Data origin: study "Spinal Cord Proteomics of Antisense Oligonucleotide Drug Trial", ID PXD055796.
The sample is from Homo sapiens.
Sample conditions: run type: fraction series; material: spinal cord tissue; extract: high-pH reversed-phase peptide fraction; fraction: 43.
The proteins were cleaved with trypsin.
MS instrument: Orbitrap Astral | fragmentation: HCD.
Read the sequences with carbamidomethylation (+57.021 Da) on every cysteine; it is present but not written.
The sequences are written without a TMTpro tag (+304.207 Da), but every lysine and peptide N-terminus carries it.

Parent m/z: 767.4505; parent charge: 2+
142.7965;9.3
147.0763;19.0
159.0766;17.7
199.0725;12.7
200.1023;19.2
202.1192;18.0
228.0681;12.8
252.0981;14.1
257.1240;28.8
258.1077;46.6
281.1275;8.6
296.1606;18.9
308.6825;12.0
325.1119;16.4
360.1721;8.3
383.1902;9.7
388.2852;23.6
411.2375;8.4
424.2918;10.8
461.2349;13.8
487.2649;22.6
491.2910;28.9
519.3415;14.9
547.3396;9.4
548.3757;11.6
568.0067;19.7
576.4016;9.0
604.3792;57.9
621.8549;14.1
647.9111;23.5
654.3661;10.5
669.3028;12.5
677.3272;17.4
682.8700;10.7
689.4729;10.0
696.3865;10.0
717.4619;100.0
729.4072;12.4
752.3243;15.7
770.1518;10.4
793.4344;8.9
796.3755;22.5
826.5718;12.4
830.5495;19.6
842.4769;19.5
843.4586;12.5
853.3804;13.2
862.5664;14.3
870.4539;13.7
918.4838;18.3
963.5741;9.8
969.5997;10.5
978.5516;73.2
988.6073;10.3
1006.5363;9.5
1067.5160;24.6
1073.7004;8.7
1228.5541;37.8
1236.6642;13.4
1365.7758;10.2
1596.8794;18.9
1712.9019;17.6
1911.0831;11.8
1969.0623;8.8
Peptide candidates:
1) WLLLTGISAQQ (prob. 0.99)
Backbone bonds with an ion: 6 of 10; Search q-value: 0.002; From protein: Clathrin heavy chain 1 (CLTC, Q00610); Taxon: Homo sapiens; Measured neutral mass: 1532.886 Da; Peptide ends: one end was not made by the enzyme; Order not fixed by the main ion series: T5-G6, I7-Q10
Identified fragments: y(1) at 147.0763 | y(2)-H2O at 257.1240 | y(2)-NH3 at 258.1077 | b(1) at 491.2910 | b(2) at 604.3792 | a(3) at 689.4729 | b(3) at 717.4619 | b(4) at 830.5495 | b(6) at 988.6073